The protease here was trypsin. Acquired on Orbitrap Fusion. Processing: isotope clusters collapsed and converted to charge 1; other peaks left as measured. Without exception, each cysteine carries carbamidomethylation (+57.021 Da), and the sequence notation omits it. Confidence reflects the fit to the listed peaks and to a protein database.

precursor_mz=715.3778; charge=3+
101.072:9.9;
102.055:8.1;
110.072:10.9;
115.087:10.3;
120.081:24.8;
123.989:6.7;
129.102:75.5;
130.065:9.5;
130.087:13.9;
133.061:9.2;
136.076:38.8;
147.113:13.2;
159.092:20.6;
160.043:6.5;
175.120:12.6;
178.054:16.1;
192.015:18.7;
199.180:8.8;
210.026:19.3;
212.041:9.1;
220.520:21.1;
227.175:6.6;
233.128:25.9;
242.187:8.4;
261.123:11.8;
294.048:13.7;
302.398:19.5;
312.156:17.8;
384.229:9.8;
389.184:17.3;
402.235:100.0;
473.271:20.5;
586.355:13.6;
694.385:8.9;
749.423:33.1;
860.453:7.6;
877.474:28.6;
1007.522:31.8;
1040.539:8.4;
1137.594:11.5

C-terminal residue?
K, lysine.

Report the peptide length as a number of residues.
Number of residues: 19.

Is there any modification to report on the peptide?
No, none.

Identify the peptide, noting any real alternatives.
#1 KLPVDPWGNPYQYLAPGTK	99%

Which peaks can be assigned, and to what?
101.072 Imm-Q | 129.102 y1-18 | 130.087 y1-17 | 136.076 Imm-Y | 147.113 y1 | 159.092 Imm-W | 233.128 int(PY-28) | 242.187 b2 | 261.123 int(PY) | 312.156 int(PVD) | 384.229 y4-18 | 389.184 int(PYQ) | 402.235 y4 | 473.271 y5 | 586.355 y6 | 749.423 y7 | 860.453 y8-17 | 877.474 y8 | 1007.522 b9 | 1040.539 y9 | 1137.594 y10